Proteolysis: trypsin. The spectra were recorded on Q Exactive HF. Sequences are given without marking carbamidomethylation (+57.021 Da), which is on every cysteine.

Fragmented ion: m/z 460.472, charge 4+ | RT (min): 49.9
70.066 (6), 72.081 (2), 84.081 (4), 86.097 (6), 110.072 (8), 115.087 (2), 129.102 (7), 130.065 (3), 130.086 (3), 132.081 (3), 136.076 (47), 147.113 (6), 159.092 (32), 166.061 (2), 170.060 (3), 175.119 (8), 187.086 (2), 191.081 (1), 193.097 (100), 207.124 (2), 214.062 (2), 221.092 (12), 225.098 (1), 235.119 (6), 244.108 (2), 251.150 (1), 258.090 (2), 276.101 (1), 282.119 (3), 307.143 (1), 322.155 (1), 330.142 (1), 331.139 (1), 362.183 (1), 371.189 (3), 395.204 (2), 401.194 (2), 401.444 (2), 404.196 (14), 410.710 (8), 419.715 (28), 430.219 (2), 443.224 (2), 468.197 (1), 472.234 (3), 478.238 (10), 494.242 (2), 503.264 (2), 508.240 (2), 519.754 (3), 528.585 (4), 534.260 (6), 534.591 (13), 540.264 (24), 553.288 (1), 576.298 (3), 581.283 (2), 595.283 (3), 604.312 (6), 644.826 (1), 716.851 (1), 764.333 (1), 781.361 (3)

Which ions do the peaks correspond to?
70.066	imm P
72.081	imm V
84.081	imm K-NH3
86.097	imm L/I
110.072	imm H
129.102	y1-H2O
130.086	y1-NH3
136.076	imm Y
147.113	y1
159.092	imm W
193.097	a2
207.124	int PH-CO
221.092	b2
225.098	int SH
235.119	int PH
244.108	int WG
251.150	int HI
258.090	int PC
282.119	int GSH
307.143	y2
331.139	int WGS
362.183	y6-H2O++
371.189	y6++
395.204	int GSHI
404.196	y3
410.710	y7-H2O++
419.715	y7++
430.219	y11+++
468.197	int WGSH
478.238	y13+++
503.264	y4
519.754	y9++
540.264	y14+++
576.298	y10++
604.312	y5
644.826	y11++
716.851	y13++

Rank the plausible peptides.
GYWGSHIAEPHTVPCK
How sure: high

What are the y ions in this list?
y1, y2, y3, y4, y5, y6, y7, y9, y10, y11, y13 and y14.